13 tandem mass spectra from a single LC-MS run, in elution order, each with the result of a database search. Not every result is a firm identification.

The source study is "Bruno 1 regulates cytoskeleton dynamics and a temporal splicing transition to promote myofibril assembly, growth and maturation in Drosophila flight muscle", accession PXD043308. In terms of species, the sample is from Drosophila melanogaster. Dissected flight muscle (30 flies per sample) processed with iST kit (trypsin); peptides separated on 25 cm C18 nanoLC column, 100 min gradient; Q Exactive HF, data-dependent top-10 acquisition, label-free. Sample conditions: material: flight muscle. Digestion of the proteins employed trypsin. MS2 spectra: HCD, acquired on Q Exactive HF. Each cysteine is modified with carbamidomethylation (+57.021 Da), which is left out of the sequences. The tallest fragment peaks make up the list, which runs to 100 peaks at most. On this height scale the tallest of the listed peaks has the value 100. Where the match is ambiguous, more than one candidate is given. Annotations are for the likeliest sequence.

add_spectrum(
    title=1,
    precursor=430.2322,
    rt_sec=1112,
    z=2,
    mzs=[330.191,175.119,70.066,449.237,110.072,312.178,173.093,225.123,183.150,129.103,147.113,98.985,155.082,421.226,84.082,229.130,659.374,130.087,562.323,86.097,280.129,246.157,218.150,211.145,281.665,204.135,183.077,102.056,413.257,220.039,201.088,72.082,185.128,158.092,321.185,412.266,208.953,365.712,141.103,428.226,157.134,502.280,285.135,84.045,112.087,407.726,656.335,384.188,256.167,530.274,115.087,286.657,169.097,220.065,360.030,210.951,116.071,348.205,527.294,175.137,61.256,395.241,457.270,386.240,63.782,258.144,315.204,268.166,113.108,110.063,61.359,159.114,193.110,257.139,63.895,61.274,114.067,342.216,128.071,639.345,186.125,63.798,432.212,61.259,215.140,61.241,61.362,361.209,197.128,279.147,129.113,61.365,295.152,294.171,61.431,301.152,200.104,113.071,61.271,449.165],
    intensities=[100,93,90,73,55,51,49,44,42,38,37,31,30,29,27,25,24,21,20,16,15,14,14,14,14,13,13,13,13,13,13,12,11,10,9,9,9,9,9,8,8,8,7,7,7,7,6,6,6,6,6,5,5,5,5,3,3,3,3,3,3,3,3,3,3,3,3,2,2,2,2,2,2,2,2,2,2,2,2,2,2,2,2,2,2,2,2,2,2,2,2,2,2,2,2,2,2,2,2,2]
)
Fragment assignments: imm(P) at 70.066; imm(E-H2O) at 84.045; imm(L/I) at 86.097; a1 at 102.056; imm(H) at 110.072; imm(R-NH3) at 112.087; imm(R) at 129.113; internal AP-CO at 141.103; y1-NH3 at 158.092; internal AP at 169.097; a2 at 173.093; y1 at 175.119; b2-H2O at 183.077; internal PL-CO at 183.150; b2 at 201.088; internal PL at 211.145; b3-H2O at 280.129; y4++ at 281.665; y2-H2O at 294.171; y2-NH3 at 295.152; y2 at 312.178; y5++ at 330.191; internal PLH at 348.205; y6++ at 365.712; prec-H2O++ at 421.226; y3-NH3 at 432.212; y3 at 449.237; b5-H2O at 530.274; y4 at 562.323; y5 at 659.374
Top candidate: EAPLHHR
ID confidence: 0.98
Close rivals: none close
Calculated mass: 858.4460 Da
Residues the ladder does not order: none

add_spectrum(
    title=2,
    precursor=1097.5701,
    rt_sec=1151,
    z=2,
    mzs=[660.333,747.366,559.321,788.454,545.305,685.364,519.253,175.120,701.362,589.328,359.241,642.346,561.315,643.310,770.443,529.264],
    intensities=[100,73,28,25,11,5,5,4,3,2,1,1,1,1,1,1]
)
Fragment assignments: none made
Top candidate: none found

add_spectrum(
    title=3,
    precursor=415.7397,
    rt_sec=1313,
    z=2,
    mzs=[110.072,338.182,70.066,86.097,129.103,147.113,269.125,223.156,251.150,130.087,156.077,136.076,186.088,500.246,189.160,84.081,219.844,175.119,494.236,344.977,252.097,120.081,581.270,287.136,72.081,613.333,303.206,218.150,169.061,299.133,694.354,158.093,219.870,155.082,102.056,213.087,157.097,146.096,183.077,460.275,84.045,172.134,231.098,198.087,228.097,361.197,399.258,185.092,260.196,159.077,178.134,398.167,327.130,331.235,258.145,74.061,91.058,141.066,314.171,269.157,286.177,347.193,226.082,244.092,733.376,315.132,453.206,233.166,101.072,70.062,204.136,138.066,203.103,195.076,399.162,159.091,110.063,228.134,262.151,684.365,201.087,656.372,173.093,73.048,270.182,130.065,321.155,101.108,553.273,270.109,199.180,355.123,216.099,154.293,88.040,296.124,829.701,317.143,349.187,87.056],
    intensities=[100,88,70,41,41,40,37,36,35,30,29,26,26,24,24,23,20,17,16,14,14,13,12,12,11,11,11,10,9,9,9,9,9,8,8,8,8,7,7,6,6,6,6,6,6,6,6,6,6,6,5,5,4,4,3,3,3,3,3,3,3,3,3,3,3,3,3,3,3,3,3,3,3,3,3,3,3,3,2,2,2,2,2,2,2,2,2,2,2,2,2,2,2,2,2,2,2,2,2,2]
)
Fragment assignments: imm(V) at 72.081; a1 at 74.061; imm(Q-NH3) at 84.045; imm(K-NH3) at 84.081; imm(L/I) at 86.097; imm(Q) at 101.072; imm(K) at 101.108; y1-H2O at 129.103; y1-NH3 at 130.087; b2-H2O at 141.066; y1 at 147.113; b2 at 159.077; b3-H2O at 198.087; y2 at 204.136; b3 at 216.099; b4-H2O at 269.125; y3-NH3 at 286.177; b4 at 287.136; y3 at 303.206; b5-NH3 at 398.167; y4-NH3 at 399.258; a8 at 656.372; b8 at 684.365
Top candidate: TGGAQLVGK
ID confidence: 0.75
Close rivals: anything else, probability 0.25

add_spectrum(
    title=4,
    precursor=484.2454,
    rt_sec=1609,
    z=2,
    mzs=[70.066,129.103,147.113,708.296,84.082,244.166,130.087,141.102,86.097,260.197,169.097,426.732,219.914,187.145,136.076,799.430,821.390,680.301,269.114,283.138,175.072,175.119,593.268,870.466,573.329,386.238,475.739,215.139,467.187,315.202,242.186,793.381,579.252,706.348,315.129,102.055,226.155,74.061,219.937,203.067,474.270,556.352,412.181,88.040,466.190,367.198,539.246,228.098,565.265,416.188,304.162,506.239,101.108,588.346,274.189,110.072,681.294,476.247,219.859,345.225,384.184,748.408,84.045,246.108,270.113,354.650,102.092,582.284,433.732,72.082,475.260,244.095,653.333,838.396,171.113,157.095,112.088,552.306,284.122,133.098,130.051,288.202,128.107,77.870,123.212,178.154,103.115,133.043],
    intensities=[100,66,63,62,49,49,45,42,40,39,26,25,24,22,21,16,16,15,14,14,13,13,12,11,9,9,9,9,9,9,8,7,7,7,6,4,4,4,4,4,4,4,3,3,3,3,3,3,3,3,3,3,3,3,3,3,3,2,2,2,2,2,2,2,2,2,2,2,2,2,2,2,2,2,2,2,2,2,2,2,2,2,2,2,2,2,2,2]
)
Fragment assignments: imm(E-H2O) at 84.045; imm(K-NH3) at 84.082; imm(L/I) at 86.097; a1 at 88.040; imm(K) at 101.108; imm(E) at 102.055; imm(R-NH3) at 112.088; y1-H2O at 129.103; y1-NH3 at 130.087; imm(Y) at 136.076; y1 at 147.113; a2 at 175.072; b2 at 203.067; y2-H2O at 242.186; y2 at 260.197; b6++ at 354.650; b4 at 416.188; y7++ at 426.732; prec-NH3++ at 475.739; internal GRYE at 506.239; y4 at 552.306; b5 at 579.252; a6 at 680.301; b6 at 708.296; y6-NH3 at 748.408; a7 at 793.381; b7 at 821.390
Top candidate: DSGRYELK
ID confidence: 0.80
Close rivals: anything else, probability 0.20

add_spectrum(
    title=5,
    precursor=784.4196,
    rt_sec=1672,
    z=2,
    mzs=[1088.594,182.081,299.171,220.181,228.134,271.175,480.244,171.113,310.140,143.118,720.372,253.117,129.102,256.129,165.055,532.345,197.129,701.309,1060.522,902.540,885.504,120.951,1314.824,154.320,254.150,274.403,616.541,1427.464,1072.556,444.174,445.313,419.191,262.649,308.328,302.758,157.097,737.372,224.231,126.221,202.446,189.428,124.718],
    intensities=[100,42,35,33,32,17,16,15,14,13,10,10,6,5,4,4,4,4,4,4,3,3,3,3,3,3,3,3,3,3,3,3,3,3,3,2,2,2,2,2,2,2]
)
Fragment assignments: none made
Top candidate: unidentified

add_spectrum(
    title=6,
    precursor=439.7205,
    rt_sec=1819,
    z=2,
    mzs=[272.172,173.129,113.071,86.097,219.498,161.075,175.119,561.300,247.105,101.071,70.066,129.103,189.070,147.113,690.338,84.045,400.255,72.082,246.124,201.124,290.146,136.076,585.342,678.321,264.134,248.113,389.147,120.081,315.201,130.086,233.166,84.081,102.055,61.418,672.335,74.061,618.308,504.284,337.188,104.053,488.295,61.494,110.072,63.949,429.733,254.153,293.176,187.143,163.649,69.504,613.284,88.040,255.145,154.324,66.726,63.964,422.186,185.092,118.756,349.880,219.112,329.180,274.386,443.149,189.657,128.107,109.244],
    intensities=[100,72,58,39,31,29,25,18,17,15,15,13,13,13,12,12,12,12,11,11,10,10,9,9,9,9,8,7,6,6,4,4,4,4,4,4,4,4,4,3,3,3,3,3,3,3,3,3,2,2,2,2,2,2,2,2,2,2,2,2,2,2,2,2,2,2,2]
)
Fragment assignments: none made
Top candidate: no reliable match

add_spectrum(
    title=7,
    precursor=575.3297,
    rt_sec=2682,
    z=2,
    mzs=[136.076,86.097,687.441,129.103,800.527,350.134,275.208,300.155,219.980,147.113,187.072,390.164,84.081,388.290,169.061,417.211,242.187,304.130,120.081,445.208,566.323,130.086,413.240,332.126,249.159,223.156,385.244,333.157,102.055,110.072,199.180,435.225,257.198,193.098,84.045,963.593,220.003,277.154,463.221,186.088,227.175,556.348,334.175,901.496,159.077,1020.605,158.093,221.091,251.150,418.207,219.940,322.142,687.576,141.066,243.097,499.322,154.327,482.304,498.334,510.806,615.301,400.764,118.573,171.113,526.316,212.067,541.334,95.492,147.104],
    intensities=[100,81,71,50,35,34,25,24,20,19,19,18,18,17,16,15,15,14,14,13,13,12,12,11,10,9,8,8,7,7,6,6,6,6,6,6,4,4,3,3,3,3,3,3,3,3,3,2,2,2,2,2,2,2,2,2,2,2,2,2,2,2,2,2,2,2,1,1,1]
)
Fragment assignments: none made
Top candidate: no reliable match

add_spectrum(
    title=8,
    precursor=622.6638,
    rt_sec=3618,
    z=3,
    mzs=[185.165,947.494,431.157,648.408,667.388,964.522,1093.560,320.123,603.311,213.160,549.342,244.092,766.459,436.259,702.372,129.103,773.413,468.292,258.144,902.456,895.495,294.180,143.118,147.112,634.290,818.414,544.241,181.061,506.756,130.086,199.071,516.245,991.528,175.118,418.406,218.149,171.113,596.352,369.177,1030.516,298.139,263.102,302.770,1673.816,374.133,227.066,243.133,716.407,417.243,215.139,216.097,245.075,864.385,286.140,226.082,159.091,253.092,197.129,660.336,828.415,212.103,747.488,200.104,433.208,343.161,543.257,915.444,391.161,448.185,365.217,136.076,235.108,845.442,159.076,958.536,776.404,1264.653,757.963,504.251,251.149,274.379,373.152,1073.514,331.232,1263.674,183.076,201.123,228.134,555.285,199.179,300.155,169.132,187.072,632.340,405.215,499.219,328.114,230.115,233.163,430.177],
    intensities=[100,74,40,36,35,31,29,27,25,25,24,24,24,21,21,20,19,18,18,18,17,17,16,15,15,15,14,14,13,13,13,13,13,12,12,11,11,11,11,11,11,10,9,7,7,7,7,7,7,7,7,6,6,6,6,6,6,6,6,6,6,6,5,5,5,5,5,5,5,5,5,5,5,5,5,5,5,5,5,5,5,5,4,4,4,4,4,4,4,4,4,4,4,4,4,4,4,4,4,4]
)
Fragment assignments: none made
Top candidate: unknown

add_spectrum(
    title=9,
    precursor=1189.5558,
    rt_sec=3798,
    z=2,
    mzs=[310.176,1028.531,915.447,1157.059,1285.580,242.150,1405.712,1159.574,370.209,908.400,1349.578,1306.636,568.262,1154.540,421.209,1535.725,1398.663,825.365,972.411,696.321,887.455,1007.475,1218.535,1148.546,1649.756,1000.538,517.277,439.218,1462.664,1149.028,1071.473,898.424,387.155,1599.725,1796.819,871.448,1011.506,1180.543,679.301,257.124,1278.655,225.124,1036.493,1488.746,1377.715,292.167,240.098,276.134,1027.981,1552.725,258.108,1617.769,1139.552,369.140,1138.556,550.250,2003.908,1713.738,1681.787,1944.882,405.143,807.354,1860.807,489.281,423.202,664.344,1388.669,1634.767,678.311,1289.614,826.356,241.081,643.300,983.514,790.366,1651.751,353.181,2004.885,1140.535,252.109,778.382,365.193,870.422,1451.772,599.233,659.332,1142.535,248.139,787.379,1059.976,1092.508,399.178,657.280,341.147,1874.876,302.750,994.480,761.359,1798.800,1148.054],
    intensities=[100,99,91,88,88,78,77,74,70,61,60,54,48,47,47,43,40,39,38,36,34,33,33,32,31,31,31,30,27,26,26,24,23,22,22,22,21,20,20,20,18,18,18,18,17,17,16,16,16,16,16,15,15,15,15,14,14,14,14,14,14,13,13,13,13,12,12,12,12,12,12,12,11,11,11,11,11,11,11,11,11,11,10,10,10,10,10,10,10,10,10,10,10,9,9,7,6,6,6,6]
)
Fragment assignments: none made
Top candidate: unassigned

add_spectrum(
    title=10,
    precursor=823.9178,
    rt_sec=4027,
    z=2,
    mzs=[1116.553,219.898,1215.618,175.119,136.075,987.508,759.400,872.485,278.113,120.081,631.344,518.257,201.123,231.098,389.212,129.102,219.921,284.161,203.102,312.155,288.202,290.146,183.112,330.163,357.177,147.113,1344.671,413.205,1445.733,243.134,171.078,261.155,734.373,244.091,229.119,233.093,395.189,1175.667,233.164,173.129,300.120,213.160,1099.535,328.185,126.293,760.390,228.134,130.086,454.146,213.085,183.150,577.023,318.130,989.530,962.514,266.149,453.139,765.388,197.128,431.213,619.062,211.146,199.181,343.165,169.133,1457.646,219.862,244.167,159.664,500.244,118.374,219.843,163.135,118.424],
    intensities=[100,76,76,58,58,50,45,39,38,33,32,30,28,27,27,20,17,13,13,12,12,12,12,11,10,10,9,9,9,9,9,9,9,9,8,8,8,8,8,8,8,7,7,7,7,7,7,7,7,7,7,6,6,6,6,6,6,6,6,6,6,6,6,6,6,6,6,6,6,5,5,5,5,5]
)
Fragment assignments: none made
Top candidate: unidentified
Some peaks fit a peptide that may have been co-isolated: LSTEVEDLQLEVDR [z=2] - y1 at 175.119; b2 at 201.123; y2 at 290.146; y3 at 389.212; b4 at 431.213; y4 at 518.257; y5 at 631.344; y6 at 759.400; y7 at 872.485; y8 at 987.508; y9 at 1116.553; y10 at 1215.618; y11 at 1344.671

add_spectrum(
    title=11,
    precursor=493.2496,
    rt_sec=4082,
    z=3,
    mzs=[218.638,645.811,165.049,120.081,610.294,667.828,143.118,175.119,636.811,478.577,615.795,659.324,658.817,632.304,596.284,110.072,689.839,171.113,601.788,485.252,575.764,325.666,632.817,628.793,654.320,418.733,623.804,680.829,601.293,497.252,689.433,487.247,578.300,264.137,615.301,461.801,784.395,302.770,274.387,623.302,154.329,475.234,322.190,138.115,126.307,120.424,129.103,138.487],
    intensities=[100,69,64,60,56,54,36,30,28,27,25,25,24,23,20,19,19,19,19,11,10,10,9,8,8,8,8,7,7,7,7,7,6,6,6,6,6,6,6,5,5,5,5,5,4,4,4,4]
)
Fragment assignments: none made
Top candidate: unassigned

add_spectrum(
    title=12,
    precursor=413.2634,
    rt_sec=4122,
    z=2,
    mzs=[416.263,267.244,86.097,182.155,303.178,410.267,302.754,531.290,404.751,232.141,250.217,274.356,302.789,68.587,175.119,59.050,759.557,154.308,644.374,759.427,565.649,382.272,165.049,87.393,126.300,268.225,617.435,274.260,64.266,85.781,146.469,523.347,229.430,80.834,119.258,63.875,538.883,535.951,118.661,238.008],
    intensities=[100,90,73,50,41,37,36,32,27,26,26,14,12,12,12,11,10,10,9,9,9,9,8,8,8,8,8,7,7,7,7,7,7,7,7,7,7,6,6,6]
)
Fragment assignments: none made
Top candidate: none found

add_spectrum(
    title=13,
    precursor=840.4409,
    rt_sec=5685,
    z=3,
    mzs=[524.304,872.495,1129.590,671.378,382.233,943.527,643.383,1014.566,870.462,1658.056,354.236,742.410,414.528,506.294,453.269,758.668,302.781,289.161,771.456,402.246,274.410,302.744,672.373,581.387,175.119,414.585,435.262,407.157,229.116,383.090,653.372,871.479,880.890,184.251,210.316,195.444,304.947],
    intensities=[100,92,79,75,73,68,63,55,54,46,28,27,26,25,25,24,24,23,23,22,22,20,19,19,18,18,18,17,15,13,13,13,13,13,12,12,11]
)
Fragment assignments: none made
Top candidate: no confident match